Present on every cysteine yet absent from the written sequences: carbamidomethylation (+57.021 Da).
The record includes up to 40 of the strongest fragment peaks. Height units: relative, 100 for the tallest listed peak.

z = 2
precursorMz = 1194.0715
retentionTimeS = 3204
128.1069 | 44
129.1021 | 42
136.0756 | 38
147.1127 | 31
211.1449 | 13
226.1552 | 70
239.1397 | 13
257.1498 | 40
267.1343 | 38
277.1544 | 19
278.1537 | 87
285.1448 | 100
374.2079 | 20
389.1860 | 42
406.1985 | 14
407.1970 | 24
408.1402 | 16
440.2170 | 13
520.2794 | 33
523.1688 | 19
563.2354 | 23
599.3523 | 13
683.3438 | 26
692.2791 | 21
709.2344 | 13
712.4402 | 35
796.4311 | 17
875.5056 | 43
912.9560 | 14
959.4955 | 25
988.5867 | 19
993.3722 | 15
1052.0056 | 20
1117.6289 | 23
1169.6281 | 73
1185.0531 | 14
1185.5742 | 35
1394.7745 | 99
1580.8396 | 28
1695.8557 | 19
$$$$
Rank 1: [Acetyl]-IEYDEDGEPKPIYLYLEMK
Estimated probability: 0.80
Measured neutral mass: 2386.128 Da
Ion assignments: 147.11 y1+, 278.15 y2+, 407.20 y3+, 520.28 y4+, 683.34 y5+, 796.43 y6+, 959.50 y7+, 1169.63 y9+, 1394.77 y11+, 1580.84 y13+, 1695.86 y14+, 912.96 y15++, 1052.01 y17++, 285.14 b2+, 563.24 b4+, 692.28 b5+, 993.37 b8+, 129.10 y1-H2O+, 389.19 y3-H2O+, 267.13 b2-H2O+, 128.11 a1+, 257.15 a2+, 211.14 internal-PI, 226.16 internal-PK, 277.15 internal-IY, 374.21 internal-PIY, 406.20 internal-YLE, 408.14 internal-EYD, 440.22 internal-YLY, 523.17 internal-YDED, 599.35 internal-PKPIY, 712.44 internal-PKPIYL, 136.08 imm Y

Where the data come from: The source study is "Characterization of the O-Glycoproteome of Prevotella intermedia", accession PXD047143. Taxonomy: Prevotella intermedia ATCC 25611 = DSM 20706. Experimental condition: strain: ATCC 25611. The peptides result from digestion with trypsin. Which instrument? Orbitrap Fusion Lumos.